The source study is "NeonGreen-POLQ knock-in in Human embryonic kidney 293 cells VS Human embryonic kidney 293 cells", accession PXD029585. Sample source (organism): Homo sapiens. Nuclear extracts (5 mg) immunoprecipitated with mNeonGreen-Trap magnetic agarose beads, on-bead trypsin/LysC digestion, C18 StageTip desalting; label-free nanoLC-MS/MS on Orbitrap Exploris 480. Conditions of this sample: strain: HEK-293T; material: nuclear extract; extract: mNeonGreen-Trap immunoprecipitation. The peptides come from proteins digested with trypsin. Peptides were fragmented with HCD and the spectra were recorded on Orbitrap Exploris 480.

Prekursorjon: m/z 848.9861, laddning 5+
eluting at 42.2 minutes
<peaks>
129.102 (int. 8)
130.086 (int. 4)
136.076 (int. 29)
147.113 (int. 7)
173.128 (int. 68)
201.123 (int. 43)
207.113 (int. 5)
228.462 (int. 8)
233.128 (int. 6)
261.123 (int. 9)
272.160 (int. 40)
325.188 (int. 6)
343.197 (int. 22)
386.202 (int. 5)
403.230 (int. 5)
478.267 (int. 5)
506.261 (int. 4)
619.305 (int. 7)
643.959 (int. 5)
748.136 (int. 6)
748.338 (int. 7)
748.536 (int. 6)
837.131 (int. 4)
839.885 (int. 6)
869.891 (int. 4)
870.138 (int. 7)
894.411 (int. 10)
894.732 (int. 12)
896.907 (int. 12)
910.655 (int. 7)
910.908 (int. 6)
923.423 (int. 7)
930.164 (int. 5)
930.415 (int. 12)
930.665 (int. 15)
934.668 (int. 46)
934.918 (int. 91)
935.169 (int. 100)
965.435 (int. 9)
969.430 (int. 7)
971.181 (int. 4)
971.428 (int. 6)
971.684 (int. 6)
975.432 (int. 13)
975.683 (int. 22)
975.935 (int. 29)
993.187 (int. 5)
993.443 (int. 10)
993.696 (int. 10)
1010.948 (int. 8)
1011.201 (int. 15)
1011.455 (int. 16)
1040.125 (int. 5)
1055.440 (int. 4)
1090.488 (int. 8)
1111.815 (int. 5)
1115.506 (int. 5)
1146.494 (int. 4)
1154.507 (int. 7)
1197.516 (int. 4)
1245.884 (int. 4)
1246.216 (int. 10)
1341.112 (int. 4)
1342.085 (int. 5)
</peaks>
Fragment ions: 173.128 is a2 | 201.123 is b2 | 272.160 is b3 | 136.076 is imm. Y | 343.197 is b4 | 896.907 is y17++ | 1246.216 is y33+++ iso1 | 894.411 is y24+++ | 965.435 is y18++ | 1090.488 is y20++ | 129.102 is y1-H2O | 147.113 is y1 | 619.305 is y5 | 1154.507 is y21++ | 923.423 is y25+++ | 839.885 is y16++ | 910.908 is b16++ | 325.188 is b4-H2O | 478.267 is a5 | 643.959 is y18+++ | 403.230 is y3 | 1115.506 is y30+++ | 386.202 is y3-NH3 | 1146.494 is y10-NH3 | 130.086 is y1-NH3 | 1341.112 is y24++ | 506.261 is b5 | 1245.884 is y33+++
Peptide matches:
1) SLAAYPYMSHSQHSPYLQSYHNSSAAAQTRGDDTDQQK - fairly confident
Modified residues: none; Theoretical neutral mass: 4239.8941 Da; Species: Homo sapiens; Order taken from the database: S1-L2, P6-M8, S9-H13, P15-Y16, S19-Y20, S23-D33, T34-D35